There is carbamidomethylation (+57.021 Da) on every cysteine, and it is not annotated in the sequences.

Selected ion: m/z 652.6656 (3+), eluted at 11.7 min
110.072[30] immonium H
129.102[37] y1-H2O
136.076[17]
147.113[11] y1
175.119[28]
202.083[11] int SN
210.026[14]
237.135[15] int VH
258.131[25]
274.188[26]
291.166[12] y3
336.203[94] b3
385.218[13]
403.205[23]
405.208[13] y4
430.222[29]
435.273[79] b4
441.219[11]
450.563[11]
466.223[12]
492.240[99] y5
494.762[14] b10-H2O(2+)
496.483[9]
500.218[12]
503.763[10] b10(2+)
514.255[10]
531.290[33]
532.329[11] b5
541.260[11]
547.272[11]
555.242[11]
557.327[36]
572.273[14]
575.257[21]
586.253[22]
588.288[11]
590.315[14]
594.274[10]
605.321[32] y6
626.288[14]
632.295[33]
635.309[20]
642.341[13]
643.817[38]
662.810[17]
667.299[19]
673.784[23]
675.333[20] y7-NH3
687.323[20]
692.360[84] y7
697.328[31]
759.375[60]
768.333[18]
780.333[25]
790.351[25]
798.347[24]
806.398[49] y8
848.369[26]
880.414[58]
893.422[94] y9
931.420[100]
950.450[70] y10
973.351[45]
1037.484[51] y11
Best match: VVHVPVSSNSGSNSISNSGK
Posterior probability: 99%
Theoretical neutral mass: 1954.9708 Da
Error: +2.1 ppm
Matched intensity: 45%
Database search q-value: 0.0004
Protein match: IMP-specific 5'-nucleotidase 1 (PPAR00522_LOCUS10327, A0A7S0V4P7)
Observed mass: 1954.975 Da
Residues whose order the peaks leave open: V1-H3, V6-N9, S18-G19

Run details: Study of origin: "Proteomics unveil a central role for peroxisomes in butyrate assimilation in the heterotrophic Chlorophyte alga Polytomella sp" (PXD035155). Sample organism: Polytomella sp. SAG 198.80. The sample: strain: SAG 198.80; material: cells; medium: HAP medium with acetate (1 gC/L); time: exponential growth phase. Proteins were digested with trypsin. What were the spectra measured on? Q Exactive HF.